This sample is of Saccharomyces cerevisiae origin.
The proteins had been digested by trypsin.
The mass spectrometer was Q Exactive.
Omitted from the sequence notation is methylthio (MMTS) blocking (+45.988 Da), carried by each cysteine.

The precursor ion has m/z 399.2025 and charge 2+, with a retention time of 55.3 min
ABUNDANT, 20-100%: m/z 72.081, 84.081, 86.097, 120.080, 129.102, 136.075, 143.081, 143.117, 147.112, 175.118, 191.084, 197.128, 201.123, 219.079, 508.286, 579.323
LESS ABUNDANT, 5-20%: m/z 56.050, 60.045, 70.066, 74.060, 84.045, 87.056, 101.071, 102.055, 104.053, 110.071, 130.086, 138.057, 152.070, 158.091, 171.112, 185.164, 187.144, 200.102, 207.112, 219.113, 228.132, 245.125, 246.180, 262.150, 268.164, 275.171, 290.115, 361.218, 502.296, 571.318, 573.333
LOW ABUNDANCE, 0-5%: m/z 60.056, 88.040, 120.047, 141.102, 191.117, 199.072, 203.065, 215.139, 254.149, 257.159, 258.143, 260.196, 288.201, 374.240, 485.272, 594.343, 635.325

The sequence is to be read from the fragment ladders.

Neutral mass 796.390 Da (precursor m/z 399.2025, 2+).

y ladder (C-terminus first), start = water + proton (19.018):
y1 175.118: +156.100 = R
y2 262.150: +87.032 = S
y3 361.218: +99.068 = V
y4 508.286: +147.068 = F
y5 579.323: +71.037 = A
Whole peptide (MH+) minus the last y ion: 218.07 = possibly A + M(+15.99), or M + S (order not shown)

b series, read from the N-terminus, starting from a proton (1.007):
b2 219.079: +218.072 = possibly A + M(+15.99), or M + S (order not shown)
b3 290.115: +71.036 = A

What the steps support is [218.072]AFVSR; they leave the rest open.

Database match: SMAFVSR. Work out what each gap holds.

218.072 = SM (calculated 218.073)
Calculated mass 796.390 Da; observed 796.390 Da.

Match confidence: almost certain, 99%
Fragment matches: 60.045 a1, 72.081 Imm-V, 104.053 Imm-M, 120.080 Imm-F, 158.091 y1-NH3, 175.118 y1, 191.084 a2, 219.079 b2, 245.125 y2-NH3, 262.150 y2, 290.115 b3, 361.218 y3, 508.286 y4, 579.323 y5